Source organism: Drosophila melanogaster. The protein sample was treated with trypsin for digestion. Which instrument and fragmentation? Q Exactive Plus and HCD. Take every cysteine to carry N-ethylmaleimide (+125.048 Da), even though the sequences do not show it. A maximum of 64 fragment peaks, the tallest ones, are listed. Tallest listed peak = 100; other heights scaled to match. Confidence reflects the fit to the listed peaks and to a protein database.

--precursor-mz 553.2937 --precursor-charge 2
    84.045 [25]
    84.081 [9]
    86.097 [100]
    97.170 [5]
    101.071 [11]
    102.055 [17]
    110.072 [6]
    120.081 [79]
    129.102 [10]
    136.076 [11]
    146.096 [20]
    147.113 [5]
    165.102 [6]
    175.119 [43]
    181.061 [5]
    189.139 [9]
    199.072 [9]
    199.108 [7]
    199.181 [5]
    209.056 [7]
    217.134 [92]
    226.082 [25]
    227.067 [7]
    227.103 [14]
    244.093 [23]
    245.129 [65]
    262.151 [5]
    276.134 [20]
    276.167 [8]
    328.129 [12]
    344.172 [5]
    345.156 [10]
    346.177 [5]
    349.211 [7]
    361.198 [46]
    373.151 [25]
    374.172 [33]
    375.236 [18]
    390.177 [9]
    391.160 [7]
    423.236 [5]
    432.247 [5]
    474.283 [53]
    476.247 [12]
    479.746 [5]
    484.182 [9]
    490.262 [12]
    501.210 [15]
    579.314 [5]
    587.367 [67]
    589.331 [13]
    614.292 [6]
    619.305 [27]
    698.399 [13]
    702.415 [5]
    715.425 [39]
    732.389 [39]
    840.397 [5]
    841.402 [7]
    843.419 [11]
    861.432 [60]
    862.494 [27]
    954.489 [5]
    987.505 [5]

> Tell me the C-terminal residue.
Arginine, i.e. R.

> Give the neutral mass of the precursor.
The neutral mass is 1104.573 Da, from (m/z − 1.00728) × 2.

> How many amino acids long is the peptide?
Number of residues: 8.

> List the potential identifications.
ENFQLLWR [confident]

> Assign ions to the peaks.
[(84.05, "immonium E-H2O"), (86.10, "immonium L/I"), (101.07, "immonium Q"), (102.06, "a1+"), (120.08, "immonium F"), (175.12, "y1+"), (226.08, "b2-H2O+"), (227.07, "b2-NH3+"), (244.09, "b2+"), (276.13, "int. FQ"), (344.17, "y2-NH3+"), (361.20, "y2+"), (373.15, "b3-H2O+"), (390.18, "int. NFQ"), (391.16, "b3+"), (423.24, "y6-NH3++"), (474.28, "y3+"), (501.21, "b4-H2O+"), (587.37, "y4+"), (614.29, "b5-H2O+"), (698.40, "y5-NH3+"), (715.43, "y5+"), (862.49, "y6+")]
Likely also present: FAHENGIALIIAETR, charge 3, m/z 552.30; its peaks: y2+ 276.17, y4+ 476.25, y5+ 589.33, y6+ 702.42, b8+ 840.40